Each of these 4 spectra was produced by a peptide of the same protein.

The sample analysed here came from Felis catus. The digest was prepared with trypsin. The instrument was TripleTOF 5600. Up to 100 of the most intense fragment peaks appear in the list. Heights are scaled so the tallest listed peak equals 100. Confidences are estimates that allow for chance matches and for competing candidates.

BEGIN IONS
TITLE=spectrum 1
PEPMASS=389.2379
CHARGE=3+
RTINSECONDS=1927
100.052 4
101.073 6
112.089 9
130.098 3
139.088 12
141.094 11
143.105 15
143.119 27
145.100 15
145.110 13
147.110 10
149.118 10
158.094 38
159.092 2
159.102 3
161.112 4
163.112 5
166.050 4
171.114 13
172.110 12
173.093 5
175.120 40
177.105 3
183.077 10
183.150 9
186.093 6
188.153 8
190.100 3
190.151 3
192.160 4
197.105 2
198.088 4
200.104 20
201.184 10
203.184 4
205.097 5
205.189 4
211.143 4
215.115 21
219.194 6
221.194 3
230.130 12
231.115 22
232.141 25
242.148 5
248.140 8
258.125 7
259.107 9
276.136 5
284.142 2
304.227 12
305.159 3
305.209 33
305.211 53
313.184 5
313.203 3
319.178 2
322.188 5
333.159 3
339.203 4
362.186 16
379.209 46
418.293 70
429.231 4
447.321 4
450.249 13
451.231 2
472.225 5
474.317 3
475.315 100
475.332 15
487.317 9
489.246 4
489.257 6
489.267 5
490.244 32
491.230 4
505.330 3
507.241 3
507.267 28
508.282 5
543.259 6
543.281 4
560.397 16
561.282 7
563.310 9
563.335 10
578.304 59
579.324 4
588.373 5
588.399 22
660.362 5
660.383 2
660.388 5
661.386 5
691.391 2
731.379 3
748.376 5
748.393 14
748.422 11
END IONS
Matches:
- (itraq8)-IGLAQFGR	almost certain, 99%
Fragment matches: imm(R-NH3) = 112.089 | int. GL-CO = 143.119 | y1-NH3 = 158.094 | int. GL = 171.114 | int. AQ-CO = 172.110 | y1 = 175.120 | int. AQ = 200.104 | int. FG = 205.097 | y2-NH3 = 215.115 | y2 = 232.141 | int. GLA = 242.148 | int. QF-CO = 248.140 | int. QF = 276.136 | intact tag = 305.211 | int. LAQ = 313.184 | y3-NH3 = 362.186 | y3 = 379.209 | b1 = 418.293 | a2 = 447.321 | b2 = 475.315 | y4-H2O = 489.257 | y4-NH3 = 490.244 | y4 = 507.267 | a3 = 560.397 | y5-NH3 = 561.282 | y5 = 578.304 | b3 = 588.399 | y6 = 691.391 | y7-NH3 = 731.379 | y7 = 748.422

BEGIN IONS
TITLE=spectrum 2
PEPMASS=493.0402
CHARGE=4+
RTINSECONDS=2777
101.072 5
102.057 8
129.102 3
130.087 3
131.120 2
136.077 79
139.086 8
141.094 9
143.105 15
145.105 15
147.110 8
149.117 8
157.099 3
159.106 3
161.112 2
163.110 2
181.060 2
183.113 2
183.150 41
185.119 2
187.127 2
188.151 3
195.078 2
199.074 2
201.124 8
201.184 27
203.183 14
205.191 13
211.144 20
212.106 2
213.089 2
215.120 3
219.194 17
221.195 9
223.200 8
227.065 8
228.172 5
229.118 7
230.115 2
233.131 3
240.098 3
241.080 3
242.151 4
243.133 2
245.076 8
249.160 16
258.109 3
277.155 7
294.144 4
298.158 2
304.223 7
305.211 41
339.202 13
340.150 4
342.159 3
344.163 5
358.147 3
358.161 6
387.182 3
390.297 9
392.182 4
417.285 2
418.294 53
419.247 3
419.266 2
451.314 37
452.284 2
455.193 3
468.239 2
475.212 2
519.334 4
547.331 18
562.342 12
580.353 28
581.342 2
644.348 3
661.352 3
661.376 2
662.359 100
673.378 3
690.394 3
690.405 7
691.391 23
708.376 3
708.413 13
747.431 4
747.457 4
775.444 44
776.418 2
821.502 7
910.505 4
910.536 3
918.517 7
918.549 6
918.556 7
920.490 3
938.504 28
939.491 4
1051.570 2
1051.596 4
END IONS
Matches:
- (itraq8)-LEDLYLPLQEK(itraq8)	almost certain, 99%
Fragment matches: imm(Y) = 136.077 | int. DL-CO = 201.124 | int. LP = 211.144 | int. ED-H2O = 227.065 | int. DL = 229.118 | int. ED = 245.076 | intact tag = 305.211 | int. PLQ = 339.202 | int. EDL-H2O = 340.150 | int. EDL = 358.161 | a1 = 390.297 | b1 = 418.294 | y1 = 451.314 | int. LPLQ = 452.284 | int. PLQE = 468.239 | a2 = 519.334 | b2 = 547.331 | y2-H2O = 562.342 | y2 = 580.353 | b3-H2O = 644.348 | b3 = 662.359 | y3-H2O = 690.405 | y3-NH3 = 691.391 | y3 = 708.413 | b4 = 775.444 | y10 2+ = 776.418 | y4 = 821.502 | y5 = 918.556 | b5-H2O = 920.490 | b5 = 938.504 | b6 = 1051.596

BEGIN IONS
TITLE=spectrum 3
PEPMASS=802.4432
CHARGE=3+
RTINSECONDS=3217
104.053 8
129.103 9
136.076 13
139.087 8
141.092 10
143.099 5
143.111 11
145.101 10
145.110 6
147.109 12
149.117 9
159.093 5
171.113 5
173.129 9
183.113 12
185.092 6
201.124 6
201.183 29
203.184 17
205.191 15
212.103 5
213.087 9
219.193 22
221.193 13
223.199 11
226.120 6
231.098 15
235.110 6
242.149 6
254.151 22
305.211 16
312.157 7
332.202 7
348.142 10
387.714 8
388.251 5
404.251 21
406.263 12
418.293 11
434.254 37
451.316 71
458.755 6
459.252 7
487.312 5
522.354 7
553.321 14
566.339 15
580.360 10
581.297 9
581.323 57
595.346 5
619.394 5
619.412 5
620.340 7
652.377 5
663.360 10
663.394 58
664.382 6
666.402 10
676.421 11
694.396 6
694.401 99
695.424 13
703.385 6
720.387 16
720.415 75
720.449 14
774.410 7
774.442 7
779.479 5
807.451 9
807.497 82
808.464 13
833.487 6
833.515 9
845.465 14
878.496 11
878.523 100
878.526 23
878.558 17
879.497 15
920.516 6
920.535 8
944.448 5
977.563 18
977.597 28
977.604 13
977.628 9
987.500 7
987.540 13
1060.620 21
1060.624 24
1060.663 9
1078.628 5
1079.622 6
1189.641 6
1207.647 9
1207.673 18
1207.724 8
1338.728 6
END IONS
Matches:
- (itraq8)-EFILAVTEMFSIGPDK(itraq8)	almost certain, 99%
Fragment matches: imm(M) = 104.053 | int. AV = 171.113 | int. VT-CO = 173.129 | int. VT-H2O = 183.113 | int. PD-CO = 185.092 | int. VT = 201.124 | int. PD = 213.087 | int. TE = 231.098 | intact tag = 305.211 | y3 2+ = 332.202 | a1 = 406.263 | b1 = 434.254 | y1 = 451.316 | a2 = 553.321 | y2 = 566.339 | b2 = 581.323 | y3 = 663.394 | a3 = 666.402 | b3 = 694.401 | y4-NH3 = 703.385 | y4 = 720.415 | b4 = 807.497 | y5 = 833.515 | b5 = 878.526 | y6 = 920.535 | b6 = 977.597 | b7-H2O = 1060.624 | b7 = 1078.628 | b7 13C = 1079.622 | b8 = 1207.673 | b9 = 1338.728

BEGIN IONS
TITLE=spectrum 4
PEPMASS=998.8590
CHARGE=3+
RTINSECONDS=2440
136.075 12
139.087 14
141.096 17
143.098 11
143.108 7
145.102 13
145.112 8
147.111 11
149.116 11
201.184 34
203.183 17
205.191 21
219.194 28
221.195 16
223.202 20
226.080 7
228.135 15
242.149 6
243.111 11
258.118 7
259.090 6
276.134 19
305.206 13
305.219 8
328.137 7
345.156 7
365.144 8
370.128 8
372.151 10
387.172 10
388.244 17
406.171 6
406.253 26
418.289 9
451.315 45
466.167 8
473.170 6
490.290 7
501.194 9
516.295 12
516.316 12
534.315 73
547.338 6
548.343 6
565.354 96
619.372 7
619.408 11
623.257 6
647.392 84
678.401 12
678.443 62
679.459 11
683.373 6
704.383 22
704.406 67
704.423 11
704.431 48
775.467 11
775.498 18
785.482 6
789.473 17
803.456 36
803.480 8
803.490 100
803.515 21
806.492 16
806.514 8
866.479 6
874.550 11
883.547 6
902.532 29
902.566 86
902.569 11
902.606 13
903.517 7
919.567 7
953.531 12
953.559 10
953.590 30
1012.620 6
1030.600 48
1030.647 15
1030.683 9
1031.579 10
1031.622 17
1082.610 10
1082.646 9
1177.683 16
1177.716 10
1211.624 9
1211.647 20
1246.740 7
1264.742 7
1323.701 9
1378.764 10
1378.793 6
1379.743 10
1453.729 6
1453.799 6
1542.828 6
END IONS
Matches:
- (itraq8)-TQIGVVQFSNYNQEEFQLNK(itraq8)	almost certain, 99%
Fragment matches: imm(Y) = 136.075 | int. VQ = 228.135 | int. QI = 242.149 | int. EE = 259.090 | int. QF = 276.134 | int. SNY = 365.144 | int. NQE = 372.151 | int. YNQ = 406.171 | b1 = 406.253 | y1 = 451.315 | int. NQEE = 501.194 | b2-H2O = 516.316 | b2 = 534.315 | y2-NH3 = 548.343 | y2 = 565.354 | a3 = 619.408 | b3 = 647.392 | y3 = 678.443 | b4 = 704.423 | a5 = 775.498 | b5-H2O = 785.482 | y4-NH3 = 789.473 | b5 = 803.490 | y4 = 806.514 | b6 = 902.566 | y5 = 953.559 | b7-H2O = 1012.620 | b7 = 1030.600 | y6 = 1082.610 | b8 = 1177.683 | y7 = 1211.647 | b9 = 1264.742 | b10 = 1378.764

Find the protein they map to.
VWFA domain-containing protein (COL6A6, A0ABI7ZNB0).